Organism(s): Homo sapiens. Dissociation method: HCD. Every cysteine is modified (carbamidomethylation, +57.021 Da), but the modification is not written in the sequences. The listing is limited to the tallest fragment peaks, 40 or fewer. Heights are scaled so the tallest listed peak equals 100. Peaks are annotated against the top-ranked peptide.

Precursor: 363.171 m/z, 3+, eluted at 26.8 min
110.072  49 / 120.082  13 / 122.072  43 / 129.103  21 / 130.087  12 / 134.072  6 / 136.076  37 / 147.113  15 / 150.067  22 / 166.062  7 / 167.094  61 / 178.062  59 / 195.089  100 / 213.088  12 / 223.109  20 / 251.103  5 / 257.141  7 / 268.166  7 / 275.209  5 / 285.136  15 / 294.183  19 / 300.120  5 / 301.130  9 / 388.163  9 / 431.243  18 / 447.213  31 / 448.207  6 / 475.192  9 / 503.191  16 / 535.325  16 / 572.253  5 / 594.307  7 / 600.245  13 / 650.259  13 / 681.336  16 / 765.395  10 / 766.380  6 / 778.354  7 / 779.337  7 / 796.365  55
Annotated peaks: y1 +K = 147.113, y2 +F = 294.183, y3 +H = 431.243, y4 +Y = 594.307, y5 +S = 681.336, y6 +N(deam) = 796.365, y7++ +P = 447.213, b2 +GH = 195.089, y1-H2O = 129.103, y1-NH3 = 130.087, y6-H2O = 778.354, y6-NH3 = 779.337, a2 = 167.094, internal-PN(deam) = 213.088, internal-SY-CO = 223.109, internal-SY = 251.103, internal-HF-CO = 257.141, internal-HF = 285.136, internal-PN(deam)S = 300.120, internal-YH = 301.130, internal-SYH = 388.163, internal-N(deam)SYH = 503.191, internal-PN(deam)SYH = 600.245, imm(H) = 110.072, imm(F) = 120.082, imm(Y) = 136.076
Sequence: GHPN(deam)SYHFK (prob. 99%)
Formula: C50H66N14O14; Calculated monoisotopic mass: 1086.4883 Da; Backbone bonds with an ion: 7 of 8; Protein: Beta-1,3-galactosyltransferase 2 (B3GALT2, O43825); Taxon: Homo sapiens; Measured neutral mass: 1086.491 Da; Residues the ladder does not order: G1-H2